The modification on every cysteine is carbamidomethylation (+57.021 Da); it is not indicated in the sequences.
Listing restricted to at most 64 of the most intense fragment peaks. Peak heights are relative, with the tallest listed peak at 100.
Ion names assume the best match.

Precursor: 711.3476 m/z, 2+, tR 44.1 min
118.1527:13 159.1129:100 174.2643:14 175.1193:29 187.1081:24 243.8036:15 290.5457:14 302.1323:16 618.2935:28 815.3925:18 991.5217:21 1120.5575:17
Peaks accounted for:
  175.1193 y1 +R
  991.5217 y9
  1120.5575 y10 +E
  618.2935 y11++ +D
  187.1081 b2 +SV
  302.1323 b3 +D
  159.1129 a2
Sequence: SVDEGTNSDTLKR, 0.90
PTMs: none
Molecular formula: C56H96N18O25
Calculated mass: 1420.6794 Da
Share of listed intensity explained: 76%
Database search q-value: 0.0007

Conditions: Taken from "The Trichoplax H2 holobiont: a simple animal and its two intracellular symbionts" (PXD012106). The biological source of the sample is Trichoplax sp. H2. Sample conditions: material: whole animals. Cleaved with trypsin. Instrument and fragmentation method: Q Exactive, HCD.